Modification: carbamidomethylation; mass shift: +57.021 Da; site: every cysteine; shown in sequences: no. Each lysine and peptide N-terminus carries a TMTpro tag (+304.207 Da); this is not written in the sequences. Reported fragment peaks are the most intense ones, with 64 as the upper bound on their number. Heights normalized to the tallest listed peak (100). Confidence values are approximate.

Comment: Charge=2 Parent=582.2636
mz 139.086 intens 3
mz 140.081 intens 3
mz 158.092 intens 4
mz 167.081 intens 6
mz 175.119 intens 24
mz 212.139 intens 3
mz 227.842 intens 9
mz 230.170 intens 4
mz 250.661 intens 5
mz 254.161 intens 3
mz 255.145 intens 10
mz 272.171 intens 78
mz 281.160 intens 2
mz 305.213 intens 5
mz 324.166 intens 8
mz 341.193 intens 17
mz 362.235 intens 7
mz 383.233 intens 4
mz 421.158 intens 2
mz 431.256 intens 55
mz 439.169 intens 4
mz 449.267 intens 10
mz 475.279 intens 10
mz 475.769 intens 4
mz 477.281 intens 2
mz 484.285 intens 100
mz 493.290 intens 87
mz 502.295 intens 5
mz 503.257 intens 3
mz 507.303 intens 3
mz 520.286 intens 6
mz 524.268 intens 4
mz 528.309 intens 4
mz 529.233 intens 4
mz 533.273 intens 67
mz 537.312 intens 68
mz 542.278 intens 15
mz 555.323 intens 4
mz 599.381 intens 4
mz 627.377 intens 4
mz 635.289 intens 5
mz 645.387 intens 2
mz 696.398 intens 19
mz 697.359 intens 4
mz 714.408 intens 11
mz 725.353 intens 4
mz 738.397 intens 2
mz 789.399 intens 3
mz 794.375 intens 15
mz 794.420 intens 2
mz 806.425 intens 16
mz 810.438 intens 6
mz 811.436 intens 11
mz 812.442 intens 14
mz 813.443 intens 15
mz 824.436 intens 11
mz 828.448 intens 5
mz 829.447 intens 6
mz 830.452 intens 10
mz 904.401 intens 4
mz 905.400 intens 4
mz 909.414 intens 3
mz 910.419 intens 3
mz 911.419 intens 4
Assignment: GS[Phospho]PVS[Phospho]PR
Reliability: high, 99%
Alternative assignments: none close
Modified residues: phosphorylation on S2 and phosphorylation on S5
Chemical formula: C37[13C]7H77N11[15N]2O19P2
Calculated mass: 1162.5109 Da
Mass error: +1.5 ppm
Cleavages seen: 5 of 6
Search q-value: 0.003
Protein: Mediator of DNA damage checkpoint protein 1 (MDC1, Q14676)
Location: 994-1000
Organism: Homo sapiens
Fragment ions: 158.09 y1-17, 175.12 y1, 254.16 y2-18, 255.15 y2-17, 272.17 y2, 305.21 intact tag, 341.19 y3-98, 362.24 b1, 421.16 y3-18, 431.26 b2-98, 439.17 y3, 528.31 b3-98, 529.23 b2, 533.27 p-98^2, 537.31 y5-98, 627.38 b4-98, 635.29 y5, 697.36 a4, 725.35 b4, 794.38 b5-98

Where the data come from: This sample is of Homo sapiens origin. Sample details: method: TMTpro 18-plex, Orbitrap HCD MS2. Protein cleavage by trypsin. Fragmentation technique: HCD.